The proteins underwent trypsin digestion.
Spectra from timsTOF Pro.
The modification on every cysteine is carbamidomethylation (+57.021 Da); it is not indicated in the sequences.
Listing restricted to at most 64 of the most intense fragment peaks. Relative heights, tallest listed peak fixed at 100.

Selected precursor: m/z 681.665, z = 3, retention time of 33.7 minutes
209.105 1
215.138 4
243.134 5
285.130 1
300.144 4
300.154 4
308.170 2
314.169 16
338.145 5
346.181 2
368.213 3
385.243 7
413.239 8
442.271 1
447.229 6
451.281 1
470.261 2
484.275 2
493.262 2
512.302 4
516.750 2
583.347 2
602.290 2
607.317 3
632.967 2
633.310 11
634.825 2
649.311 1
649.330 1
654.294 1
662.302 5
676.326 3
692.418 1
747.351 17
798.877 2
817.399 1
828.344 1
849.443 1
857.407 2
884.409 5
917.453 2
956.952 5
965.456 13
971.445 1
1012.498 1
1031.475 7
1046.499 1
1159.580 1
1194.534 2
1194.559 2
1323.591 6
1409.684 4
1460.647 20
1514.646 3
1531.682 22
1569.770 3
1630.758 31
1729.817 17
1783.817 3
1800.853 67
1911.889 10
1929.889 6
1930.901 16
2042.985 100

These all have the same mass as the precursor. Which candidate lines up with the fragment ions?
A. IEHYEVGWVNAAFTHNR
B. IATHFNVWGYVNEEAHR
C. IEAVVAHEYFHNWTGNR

Selected: C, IEAVVAHEYFHNWTGNR. b and y ions that find a matching peak: 4 for A, 2 for B and 25 for C.

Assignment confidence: 99%
Interpreted peaks: 209.105 (internal AH); 215.138 (a2+); 243.134 (b2+); 300.154 (internal EAV); 308.170 (internal VAH); 314.169 (b3+); 338.145 (internal AHE); 346.181 (y3+); 385.243 (a4+); 413.239 (b4+); 447.229 (y4+); 512.302 (b5+); 583.347 (b6+); 633.310 (y5+); 662.302 (y10++); 747.351 (y6+); 798.877 (b13++); 849.443 (b8+); 884.409 (y7+); 956.952 (y16-NH3++); 965.456 (y16++); 1012.498 (b9+); 1031.475 (y8+); 1159.580 (b10+); 1194.534 (y9+); 1323.591 (y10+); 1460.647 (y11+); 1514.646 (y12-NH3+); 1531.682 (y12+); 1630.758 (y13+); 1729.817 (y14+); 1783.817 (y15-NH3+); 1800.853 (y15+); 1911.889 (y16-H2O+); 1929.889 (y16+); 2042.985 (parent+)